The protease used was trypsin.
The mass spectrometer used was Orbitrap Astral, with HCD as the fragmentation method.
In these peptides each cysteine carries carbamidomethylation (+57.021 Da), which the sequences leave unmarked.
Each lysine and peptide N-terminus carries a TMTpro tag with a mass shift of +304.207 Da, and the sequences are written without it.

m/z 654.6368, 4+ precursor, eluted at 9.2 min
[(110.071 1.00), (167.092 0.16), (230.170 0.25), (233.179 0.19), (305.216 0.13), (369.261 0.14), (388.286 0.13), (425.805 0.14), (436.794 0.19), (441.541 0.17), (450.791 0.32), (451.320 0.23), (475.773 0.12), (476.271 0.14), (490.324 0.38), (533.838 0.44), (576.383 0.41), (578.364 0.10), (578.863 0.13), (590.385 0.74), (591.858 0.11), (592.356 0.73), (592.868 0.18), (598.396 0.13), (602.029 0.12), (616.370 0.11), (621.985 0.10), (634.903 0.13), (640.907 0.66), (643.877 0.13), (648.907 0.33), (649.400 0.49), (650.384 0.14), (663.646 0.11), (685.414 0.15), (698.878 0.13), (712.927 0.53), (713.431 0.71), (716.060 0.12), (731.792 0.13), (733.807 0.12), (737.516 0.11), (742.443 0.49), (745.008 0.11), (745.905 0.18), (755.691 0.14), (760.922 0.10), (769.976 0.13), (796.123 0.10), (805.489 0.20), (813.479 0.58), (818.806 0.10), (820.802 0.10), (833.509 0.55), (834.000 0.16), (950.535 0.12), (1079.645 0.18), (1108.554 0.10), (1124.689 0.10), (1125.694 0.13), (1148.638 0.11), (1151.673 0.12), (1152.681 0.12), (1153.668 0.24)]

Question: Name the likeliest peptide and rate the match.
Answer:
* KYPWIQLAGHAGSFK, secure, 99%

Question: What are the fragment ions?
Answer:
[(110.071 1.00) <imm H>, (167.092 0.16) <none>, (230.170 0.25) <none>, (233.179 0.19) <none>, (305.216 0.13) <intact tag>, (369.261 0.14) <b(1)++>, (388.286 0.13) <none>, (425.805 0.14) <none>, (436.794 0.19) <none>, (441.541 0.17) <none>, (450.791 0.32) <b(2)++>, (451.320 0.23) <y(1)>, (475.773 0.12) <y(6)++>, (476.271 0.14) <y(6)++ M+1>, (490.324 0.38) <b(3)-H2O++>, (533.838 0.44) <none>, (576.383 0.41) <none>, (578.364 0.10) <none>, (578.863 0.13) <none>, (590.385 0.74) <none>, (591.858 0.11) <none>, (592.356 0.73) <b(4)++>, (592.868 0.18) <none>, (598.396 0.13) <y(2)>, (602.029 0.12) <none>, (616.370 0.11) <none>, (621.985 0.10) <none>, (634.903 0.13) <none>, (640.907 0.66) <none>, (643.877 0.13) <none>, (648.907 0.33) <b(5)++>, (649.400 0.49) <none>, (650.384 0.14) <prec-NH3++++>, (663.646 0.11) <none>, (685.414 0.15) <y(3)>, (698.878 0.13) <none>, (712.927 0.53) <b(6)++>, (713.431 0.71) <b(6)++ M+1>, (716.060 0.12) <none>, (731.792 0.13) <none>, (733.807 0.12) <none>, (737.516 0.11) <b(1)>, (742.443 0.49) <y(4)>, (745.008 0.11) <none>, (745.905 0.18) <none>, (755.691 0.14) <none>, (760.922 0.10) <none>, (769.976 0.13) <none>, (796.123 0.10) <none>, (805.489 0.20) <none>, (813.479 0.58) <y(5)>, (818.806 0.10) <none>, (820.802 0.10) <none>, (833.509 0.55) <b(9)++>, (834.000 0.16) <none>, (950.535 0.12) <y(6)>, (1079.645 0.18) <none>, (1108.554 0.10) <none>, (1124.689 0.10) <none>, (1125.694 0.13) <none>, (1148.638 0.11) <none>, (1151.673 0.12) <none>, (1152.681 0.12) <none>, (1153.668 0.24) <none>]

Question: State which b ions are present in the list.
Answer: b1, b2, b4, b5, b6 and b9.

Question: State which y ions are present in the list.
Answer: y1, y2, y3, y4, y5 and y6.

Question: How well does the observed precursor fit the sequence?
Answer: Error in ppm: -0.9 (calculated m/z 654.6374).